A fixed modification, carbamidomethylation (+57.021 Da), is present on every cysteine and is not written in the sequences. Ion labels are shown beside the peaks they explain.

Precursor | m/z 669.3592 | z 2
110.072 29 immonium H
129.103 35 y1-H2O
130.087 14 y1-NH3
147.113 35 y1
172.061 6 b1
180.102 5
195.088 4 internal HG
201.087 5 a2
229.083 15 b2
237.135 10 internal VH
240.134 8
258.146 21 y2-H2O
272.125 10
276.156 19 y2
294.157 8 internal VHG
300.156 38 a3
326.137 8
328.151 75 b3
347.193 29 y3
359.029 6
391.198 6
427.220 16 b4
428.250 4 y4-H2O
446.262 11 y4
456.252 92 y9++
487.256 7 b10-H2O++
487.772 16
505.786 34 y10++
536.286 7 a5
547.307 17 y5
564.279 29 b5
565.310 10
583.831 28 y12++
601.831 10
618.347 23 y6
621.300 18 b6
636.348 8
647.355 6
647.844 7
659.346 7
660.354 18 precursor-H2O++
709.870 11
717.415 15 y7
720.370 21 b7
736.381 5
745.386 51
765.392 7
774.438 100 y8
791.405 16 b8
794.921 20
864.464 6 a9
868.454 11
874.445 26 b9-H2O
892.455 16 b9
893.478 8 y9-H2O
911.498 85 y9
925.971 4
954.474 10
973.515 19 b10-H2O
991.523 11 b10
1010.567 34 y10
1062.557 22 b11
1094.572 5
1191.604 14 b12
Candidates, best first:
- [+42.0106]-EGVVHGVATVAEK (99%)
Chemical formula: C58H96N16O20
Species: Homo sapiens
Precursor neutral mass: 1336.704 Da
Stretches of unproven order: none

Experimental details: The sample was sourced from Homo sapiens. Protease for the digest: trypsin. Spectra were acquired by HCD fragmentation.